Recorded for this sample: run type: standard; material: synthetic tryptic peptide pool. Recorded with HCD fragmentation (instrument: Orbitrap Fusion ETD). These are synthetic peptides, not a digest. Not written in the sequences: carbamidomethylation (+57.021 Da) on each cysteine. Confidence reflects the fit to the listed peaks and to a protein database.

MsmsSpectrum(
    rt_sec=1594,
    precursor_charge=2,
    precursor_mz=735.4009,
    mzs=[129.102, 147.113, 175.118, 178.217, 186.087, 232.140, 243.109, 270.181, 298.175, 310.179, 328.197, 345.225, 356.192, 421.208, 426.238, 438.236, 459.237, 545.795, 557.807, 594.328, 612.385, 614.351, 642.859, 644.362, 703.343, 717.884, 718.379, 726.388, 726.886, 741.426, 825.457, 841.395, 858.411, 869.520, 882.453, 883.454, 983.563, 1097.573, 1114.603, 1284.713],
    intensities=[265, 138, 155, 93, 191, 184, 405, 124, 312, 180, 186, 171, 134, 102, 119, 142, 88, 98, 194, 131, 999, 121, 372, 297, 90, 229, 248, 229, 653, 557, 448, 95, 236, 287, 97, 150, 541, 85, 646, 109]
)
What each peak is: y1 +R 175.118; y2 +G 232.140; y3 +I 345.225; y6 +PAV 612.385; y7 +E 741.426; y8 +K 869.520; y9 +N 983.563; y10 +M 1114.603; y10^2+ 557.807; y11^2+ +I 614.351; y12 +G 1284.713; y12^2+ 642.859; b2 +GQ 186.087; b3 +G 243.109; b4 +I 356.192; b8 858.411; y3-NH3 328.197; y10-NH3 1097.573; b8-NH3 841.395; p-H2O^2+ 726.388; p-NH3^2+ 726.886; VIG internal 270.181; KEPA internal 426.238
Peptide: GQGIMNKEPAVIGR, 99%
Chemical formula: C62H108N20O19S
Monoisotopic mass: 1468.7820 Da
Share of listed intensity explained: 69%
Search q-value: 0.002
Measured neutral mass: 1468.787 Da
Order taken from the database: G1-Q2, P9-V11